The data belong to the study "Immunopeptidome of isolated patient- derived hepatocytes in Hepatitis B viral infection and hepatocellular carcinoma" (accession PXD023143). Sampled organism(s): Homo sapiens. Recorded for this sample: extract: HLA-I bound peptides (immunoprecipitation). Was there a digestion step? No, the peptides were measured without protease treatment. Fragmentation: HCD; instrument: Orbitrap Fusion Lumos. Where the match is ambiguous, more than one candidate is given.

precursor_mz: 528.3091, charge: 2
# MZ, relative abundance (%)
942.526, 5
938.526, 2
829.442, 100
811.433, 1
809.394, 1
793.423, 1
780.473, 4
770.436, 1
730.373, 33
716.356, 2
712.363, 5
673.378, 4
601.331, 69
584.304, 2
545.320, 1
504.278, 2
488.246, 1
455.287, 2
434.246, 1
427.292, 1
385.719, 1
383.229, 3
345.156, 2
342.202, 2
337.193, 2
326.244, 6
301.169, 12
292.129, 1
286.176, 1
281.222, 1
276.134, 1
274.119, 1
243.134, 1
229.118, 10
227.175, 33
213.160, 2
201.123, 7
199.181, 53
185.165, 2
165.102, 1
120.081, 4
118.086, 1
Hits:
#1 LIVEPSREL (very strong)
Modifications: none; Monoisotopic mass: 1054.6023 Da; Precursor mass error: +1.3 ppm; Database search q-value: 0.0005; Order not shown by the fragments: S6-L9
Explained peaks: 185.165 internal-IV-CO; 199.181 a2; 201.123 internal-VE-CO; 213.160 internal-IV; 227.175 b2; 229.118 internal-VE; 243.134 y2-H2O; 301.169 y5^2; 326.244 b3; 342.202 internal-IVE; 427.292 a4; 455.287 b4; 504.278 y4; 584.304 y5-NH3; 601.331 y5; 712.363 y6-H2O; 730.373 y6; 811.433 y7-H2O; 829.442 y7; 942.526 y8